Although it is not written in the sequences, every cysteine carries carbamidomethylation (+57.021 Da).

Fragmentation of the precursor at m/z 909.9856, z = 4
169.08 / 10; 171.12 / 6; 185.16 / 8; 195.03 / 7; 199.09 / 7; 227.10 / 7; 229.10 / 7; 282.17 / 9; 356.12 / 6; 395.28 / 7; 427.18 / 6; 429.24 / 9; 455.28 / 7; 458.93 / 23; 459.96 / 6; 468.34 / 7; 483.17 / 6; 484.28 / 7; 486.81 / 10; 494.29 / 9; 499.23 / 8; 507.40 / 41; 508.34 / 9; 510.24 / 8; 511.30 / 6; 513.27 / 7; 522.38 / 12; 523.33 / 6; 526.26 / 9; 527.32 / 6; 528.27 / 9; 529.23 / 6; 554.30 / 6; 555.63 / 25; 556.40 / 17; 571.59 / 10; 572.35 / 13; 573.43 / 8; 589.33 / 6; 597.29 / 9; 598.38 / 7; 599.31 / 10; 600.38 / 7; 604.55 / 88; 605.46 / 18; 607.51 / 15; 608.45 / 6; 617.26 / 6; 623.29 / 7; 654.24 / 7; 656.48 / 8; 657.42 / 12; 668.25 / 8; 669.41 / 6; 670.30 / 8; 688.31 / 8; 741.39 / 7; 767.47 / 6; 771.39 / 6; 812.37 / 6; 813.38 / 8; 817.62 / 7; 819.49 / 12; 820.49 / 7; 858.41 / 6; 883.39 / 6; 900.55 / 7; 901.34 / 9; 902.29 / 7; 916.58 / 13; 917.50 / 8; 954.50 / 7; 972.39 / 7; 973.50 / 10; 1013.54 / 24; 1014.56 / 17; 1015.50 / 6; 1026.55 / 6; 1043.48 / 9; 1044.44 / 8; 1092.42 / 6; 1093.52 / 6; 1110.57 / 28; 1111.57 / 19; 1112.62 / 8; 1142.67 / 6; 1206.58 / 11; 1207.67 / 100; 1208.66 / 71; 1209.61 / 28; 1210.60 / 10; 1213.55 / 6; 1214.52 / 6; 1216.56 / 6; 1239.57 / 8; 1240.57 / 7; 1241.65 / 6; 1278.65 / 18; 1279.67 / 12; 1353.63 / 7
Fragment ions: no ion series assigned
Best candidate: unassigned

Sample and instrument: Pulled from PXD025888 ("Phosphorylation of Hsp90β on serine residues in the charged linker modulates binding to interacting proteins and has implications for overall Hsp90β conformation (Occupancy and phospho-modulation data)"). The sample comes from Homo sapiens. The instrument in this experiment was Orbitrap Fusion. Low-resolution MS/MS; allow 0.5 m/z on fragment masses.